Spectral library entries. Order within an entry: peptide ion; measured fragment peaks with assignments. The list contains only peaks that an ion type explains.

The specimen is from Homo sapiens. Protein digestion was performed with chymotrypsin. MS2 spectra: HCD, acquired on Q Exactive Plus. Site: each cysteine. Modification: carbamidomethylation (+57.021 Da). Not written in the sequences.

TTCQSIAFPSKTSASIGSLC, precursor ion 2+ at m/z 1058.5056
133.0429|25.0 = imm(C(cam))
179.0482|95.0 = y1
203.1017|6.7 = b2
289.0959|30.8 = internal CQ
292.1318|54.5 = y2
313.1861|11.0 = internal PSK
345.1223|9.3 = b3-18
358.1181|9.0 = internal CQS-18
376.1281|7.3 = internal CQS
390.1425|15.4 = internal TCQ
418.1739|10.0 = y4-18
436.1817|14.9 = y4
473.1858|5.5 = b4-18
491.1894|9.1 = b4
549.2687|13.8 = y5
560.2120|12.3 = b5-18
578.2232|10.7 = b5
636.2988|9.0 = y6
663.3116|7.8 = a6
673.2910|12.4 = b6-18
691.2961|7.0 = b6
744.3299|14.0 = b7-18
762.3391|9.0 = b7
775.3612|9.1 = b15-18^2
891.3956|12.0 = b8-18
909.4049|9.5 = b8
1023.5088|7.6 = y10
1110.5376|5.8 = y11
1189.5760|11.9 = y12-18
1207.5968|100.0 = y12
1337.6512|6.7 = y13-17
1354.6681|33.7 = y13
1425.6951|26.1 = y14
1538.7561|7.0 = y15
1625.8021|7.1 = y16
ID confidence: 99%

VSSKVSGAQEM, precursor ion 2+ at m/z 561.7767
101.0714|28.9 = imm(Q)
102.0553|34.8 = imm(E)
104.0533|24.0 = imm(M)
129.0661|8.5 = internal GA
150.0583|81.2 = y1
159.1128|36.7 = a2
187.1077|35.1 = b2
216.1339|13.4 = internal SK
258.1090|11.6 = internal QE
261.0902|100.0 = y2-18
279.1016|13.2 = y2
344.1575|8.6 = internal SGAQ
389.1473|10.6 = y3-18
402.2363|12.9 = b4
422.7285|9.7 = b9^2
483.2934|10.7 = b5-18
501.3066|13.9 = b5
588.3345|10.9 = b6
716.3953|37.3 = b8
826.4424|7.6 = b9-18
827.4254|9.2 = b9-17
844.4518|31.0 = b9
936.4457|17.4 = y9
973.4912|11.9 = b10
1006.4448|6.9 = y10-17
1023.4775|19.5 = y10
ID confidence: 99%

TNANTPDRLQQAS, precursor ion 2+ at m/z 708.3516
101.0712|14.9 = imm(Q)
106.0502|11.0 = y1
177.0866|10.5 = y2
186.0877|13.0 = internal NA
188.1025|7.3 = a2
198.0873|7.0 = b2-18
199.0717|9.5 = b2-17
200.1030|7.5 = internal QA
216.0974|85.8 = b2
269.1245|8.9 = b3-18
287.1342|61.4 = b3
305.1438|7.3 = y3
384.1512|8.0 = b4-17
401.1758|9.8 = b4
484.2202|8.6 = b5-18
485.1990|14.1 = b5-17
502.2248|17.1 = b5
547.7700|12.0 = b10-17^2
556.2784|7.0 = b10^2
611.7989|11.6 = b11-17^2
647.3156|6.9 = b12-17^2
702.3914|9.4 = y6
738.3864|15.1 = internal PDRLQQ
914.4680|100.0 = y8
983.4883|7.9 = b9
1015.5127|19.4 = y9
1094.5148|8.1 = b10-17
1111.5444|36.0 = b10
1129.5593|29.0 = y10
1183.5596|7.4 = y11-17
1200.5922|25.8 = y11
ID confidence: 90%

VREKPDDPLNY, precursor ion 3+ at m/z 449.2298
102.0552|16.0 = imm(E)
120.0808|36.4 = b2-17^2
136.0756|100.0 = imm(Y)
182.0809|66.4 = y1
279.0977|14.2 = y2-17
296.1232|15.9 = y2
325.1855|7.5 = internal PLN
363.2014|16.9 = b6^2
411.7074|22.0 = b7-18^2
420.7136|64.3 = b7^2
469.2395|52.1 = b8^2
525.7816|32.1 = b9^2
582.8011|11.5 = b10^2
725.3874|12.1 = b6
822.4072|42.6 = b7-18
840.4164|24.5 = b7
ID confidence: 98%